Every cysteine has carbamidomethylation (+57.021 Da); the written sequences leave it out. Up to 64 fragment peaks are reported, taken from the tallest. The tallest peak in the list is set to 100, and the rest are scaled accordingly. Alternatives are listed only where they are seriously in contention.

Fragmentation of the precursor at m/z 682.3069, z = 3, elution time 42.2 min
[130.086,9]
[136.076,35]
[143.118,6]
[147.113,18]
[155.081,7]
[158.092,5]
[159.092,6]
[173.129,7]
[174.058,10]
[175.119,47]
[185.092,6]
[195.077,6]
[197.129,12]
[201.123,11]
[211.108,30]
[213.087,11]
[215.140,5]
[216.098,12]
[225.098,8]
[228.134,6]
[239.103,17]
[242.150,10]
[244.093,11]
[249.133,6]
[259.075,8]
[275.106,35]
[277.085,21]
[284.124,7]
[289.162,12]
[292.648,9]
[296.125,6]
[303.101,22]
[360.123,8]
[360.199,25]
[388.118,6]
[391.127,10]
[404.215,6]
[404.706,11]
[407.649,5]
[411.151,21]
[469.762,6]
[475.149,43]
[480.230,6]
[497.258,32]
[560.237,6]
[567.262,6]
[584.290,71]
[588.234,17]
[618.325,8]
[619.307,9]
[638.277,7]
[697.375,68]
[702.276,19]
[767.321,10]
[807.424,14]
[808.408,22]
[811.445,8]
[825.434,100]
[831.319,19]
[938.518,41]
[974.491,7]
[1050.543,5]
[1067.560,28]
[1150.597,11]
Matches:
- (ac)-MEGDLNEM(ox)EIQLSHANR (confidence 0.99)
Modifications: acetylation on the N-terminus and oxidation on M8 | Residues the ladder does not order: none
Peak annotations:
mz,ion
158.092,y1-NH3+
173.129,int LS-CO
174.058,b1+
175.119,y1+
201.123,int LS
216.098,int NE-CO
225.098,int SH
228.134,int LN
242.150,int IQ
244.093,int NE
249.133,y4++
259.075,int EM(ox)-H2O
275.106,a2+
277.085,int EM(ox)
289.162,y2+
292.648,y5++
303.101,b2+
360.123,b3+
360.199,y3+
391.127,int NEM(ox)
404.215,y7-H2O++
404.706,y7-NH3++
469.762,y8++
475.149,b4+
480.230,y4-NH3+
497.258,y4+
560.237,a5+
567.262,y5-NH3+
584.290,y5+
588.234,b5+
697.375,y6+
702.276,b6+
807.424,y7-H2O+
808.408,y7-NH3+
825.434,y7+
831.319,b7+
938.518,y8+
1050.543,y9-NH3+
1067.560,y9+
1150.597,y10-CH4SO+

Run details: The biological source of the sample is Homo sapiens. Experimental condition: clinical group: histologically normal; time: fetal; material: heart; extract: SDS-PAGE gel protein fractionation; method: gel fractionation, LTQ Orbitrap Velos; fraction: 07. Cleaved with trypsin. Fragmentation was carried out by HCD.